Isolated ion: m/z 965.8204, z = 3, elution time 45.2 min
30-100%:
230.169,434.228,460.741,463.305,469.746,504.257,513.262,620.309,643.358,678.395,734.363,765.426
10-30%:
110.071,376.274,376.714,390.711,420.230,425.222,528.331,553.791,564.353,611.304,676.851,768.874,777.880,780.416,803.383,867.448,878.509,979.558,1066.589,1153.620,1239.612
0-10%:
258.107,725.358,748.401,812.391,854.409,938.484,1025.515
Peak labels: 376.274 y1; 463.305 y2; 564.353 y3; 678.395 y4; 765.426 y5; 878.509 y6; 979.558 y7; 1066.589 y8; 1153.620 y9; 528.331 b3; 643.358 b4; 780.416 b5; 390.711 b5(2+); 867.448 b6; 434.228 b6(2+); 938.484 b7; 469.746 b7(2+); 1025.515 b8; 513.262 b8(2+); 1239.612 b10; 620.309 b10(2+); 676.851 b11(2+); 734.363 b12(2+); 777.880 b13(2+); 748.401 y5-NH3; 425.222 b6-H2O(2+); 460.741 b7-H2O(2+); 504.257 b8-H2O(2+); 553.791 b9-H2O(2+); 611.304 b10-H2O(2+); 725.358 b12-H2O(2+); 768.874 b13-H2O(2+); 812.391 b14-H2O(2+); 110.071 imm H; 230.169 tag ion
Putative peptide: (+229.16)-GLQDHSASVDLDSSTSSTLSNTSK(+229.16)
Confidence: secure
Chemical formula: C113[13C]8H201N31[15N]2O48
Monoisotopic mass: 2894.4511 Da
Share of listed intensity explained: 94%
Bonds covered: 19 of 23
Protein match: TBC1 domain family member 1 (Tbc1d1, Q60949)
Location: 514-537
Species: Mus musculus
Order taken from the database: G1-Q3, V9-D10, S14-T15

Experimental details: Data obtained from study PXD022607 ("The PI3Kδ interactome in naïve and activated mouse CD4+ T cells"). The analysed material came from Mus musculus. The sample: material: CD4+ T cell blasts; extract: streptavidin affinity purification; mixed: p110δ-AviTag vs control pull-down, unstimulated vs TCR-stimulated. Digestion: trypsin. Spectra were acquired by HCD fragmentation; the instrument was Q Exactive Plus.